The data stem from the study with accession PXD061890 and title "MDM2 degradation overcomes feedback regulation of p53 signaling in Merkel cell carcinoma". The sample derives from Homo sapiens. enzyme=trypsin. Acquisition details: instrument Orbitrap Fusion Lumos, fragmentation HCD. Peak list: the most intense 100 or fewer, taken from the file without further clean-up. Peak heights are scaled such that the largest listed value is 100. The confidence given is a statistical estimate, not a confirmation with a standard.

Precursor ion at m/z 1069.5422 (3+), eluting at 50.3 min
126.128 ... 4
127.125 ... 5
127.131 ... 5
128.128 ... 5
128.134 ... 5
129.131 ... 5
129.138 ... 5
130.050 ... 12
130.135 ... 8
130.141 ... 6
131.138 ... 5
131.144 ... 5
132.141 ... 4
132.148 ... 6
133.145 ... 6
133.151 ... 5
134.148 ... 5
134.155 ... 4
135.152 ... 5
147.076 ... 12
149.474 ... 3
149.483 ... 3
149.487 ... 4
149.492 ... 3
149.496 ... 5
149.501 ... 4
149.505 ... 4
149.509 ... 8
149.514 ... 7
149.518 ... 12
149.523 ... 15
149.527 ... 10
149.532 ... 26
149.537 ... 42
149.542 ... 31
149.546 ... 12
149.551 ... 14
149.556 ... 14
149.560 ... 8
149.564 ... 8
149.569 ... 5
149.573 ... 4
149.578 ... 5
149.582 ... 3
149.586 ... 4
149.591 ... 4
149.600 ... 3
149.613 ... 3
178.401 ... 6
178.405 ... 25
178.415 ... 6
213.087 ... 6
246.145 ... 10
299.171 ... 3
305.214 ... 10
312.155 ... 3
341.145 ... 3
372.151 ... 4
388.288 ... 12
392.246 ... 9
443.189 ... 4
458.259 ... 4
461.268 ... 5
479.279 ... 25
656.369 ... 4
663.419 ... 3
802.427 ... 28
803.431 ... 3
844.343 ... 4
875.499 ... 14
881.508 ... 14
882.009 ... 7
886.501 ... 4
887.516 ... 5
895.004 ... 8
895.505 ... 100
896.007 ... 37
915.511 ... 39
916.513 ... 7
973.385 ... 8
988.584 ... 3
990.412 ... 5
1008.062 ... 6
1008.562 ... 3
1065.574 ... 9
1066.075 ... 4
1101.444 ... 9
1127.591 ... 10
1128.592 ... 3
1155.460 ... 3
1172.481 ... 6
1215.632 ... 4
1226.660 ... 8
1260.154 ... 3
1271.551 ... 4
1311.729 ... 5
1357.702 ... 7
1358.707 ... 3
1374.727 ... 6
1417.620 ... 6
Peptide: (tmtpro)-SSPPELPDVMK(tmtpro)PQDSGSSANEQAVQ (confidence 0.99)
Elemental formula: C123[13C]14H222N32[15N]4O49S; Calculated mass: 3205.6058 Da; Precursor mass error: -0.3 ppm; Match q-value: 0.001; Protein match: Elongin-B (ELOB, Q15370); Protein's organism: Homo sapiens; Residues whose order the peaks leave open: P3-E5, P7-D8, P12-Q13, S15-A19, N20-A23
Interpreted peaks: 126.128 [tag reporter] | 127.125 [tag reporter] | 127.131 [tag reporter] | 128.128 [tag reporter] | 128.134 [tag reporter] | 129.131 [tag reporter] | 129.138 [tag reporter] | 130.135 [tag reporter] | 130.141 [tag reporter] | 131.138 [tag reporter] | 131.144 [tag reporter] | 132.141 [tag reporter] | 132.148 [tag reporter] | 133.145 [tag reporter] | 133.151 [tag reporter] | 134.148 [tag reporter] | 134.155 [tag reporter] | 135.152 [tag reporter] | 147.076 [y1] | 246.145 [y2] | 299.171 [y3-H2O] | 305.214 [cleaved tag] | 312.155 [internal PDV] | 341.145 [internal PQD] | 372.151 [internal NEQ] | 392.246 [b1] | 443.189 [internal ANEQ] | 461.268 [b2-H2O] | 479.279 [b2] | 663.419 [internal VMK(tmtpro)] | 802.427 [b5] | 803.431 [b5 M+1] | 875.499 [internal PDVMK(tmtpro)] | 886.501 [b11-H2O^2+] | 887.516 [a6] | 895.505 [b11^2+] | 896.007 [b11^2+ M+1] | 915.511 [b6] | 916.513 [b6 M+1] | 1008.062 [b13^2+] | 1008.562 [b13^2+ M+1] | 1065.574 [b14^2+] | 1066.075 [b14^2+ M+1] | 1127.591 [b8] | 1128.592 [b8 M+1] | 1215.632 [b18-H2O^2+] | 1226.660 [b9] | 1260.154 [b19^2+] | 1357.702 [b10] | 1358.707 [b10 M+1] | 1417.620 [y14]